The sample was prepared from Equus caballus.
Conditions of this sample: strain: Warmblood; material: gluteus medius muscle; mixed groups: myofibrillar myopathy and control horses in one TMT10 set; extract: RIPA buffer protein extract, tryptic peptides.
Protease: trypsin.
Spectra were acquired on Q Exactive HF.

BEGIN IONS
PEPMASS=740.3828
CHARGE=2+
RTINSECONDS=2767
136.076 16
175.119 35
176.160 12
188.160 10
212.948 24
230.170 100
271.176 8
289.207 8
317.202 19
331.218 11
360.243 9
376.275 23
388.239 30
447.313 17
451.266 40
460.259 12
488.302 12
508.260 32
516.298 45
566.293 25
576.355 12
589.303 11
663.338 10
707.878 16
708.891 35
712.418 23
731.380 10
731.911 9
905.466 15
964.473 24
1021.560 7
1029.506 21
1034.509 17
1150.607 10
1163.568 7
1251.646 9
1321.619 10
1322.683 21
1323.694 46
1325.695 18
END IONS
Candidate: [+229.1629]-SAQPVSDDYIR (prob. 99%)
Monoisotopic mass: 1478.7568 Da | Mass error: -3.9 ppm | From protein: Myopalladin (MYPN, F7CVQ7) | Location: 865-875 | Neutral mass: 1478.751 Da | Order not fixed by the main ion series: P4-V5, S6-D7, Y9-I10
Assignments: {"136.076": "imm. Y", "175.119": "y1", "230.170": "cleaved tag", "271.176": "y2-NH3", "289.207": "a1", "317.202": "b1", "360.243": "a2", "388.239": "b2", "451.266": "y3", "488.302": "a3", "516.298": "b3", "566.293": "y4", "712.418": "b5", "731.380": "precursor-H2O++", "964.473": "y8", "1029.506": "b8", "1163.568": "y10"}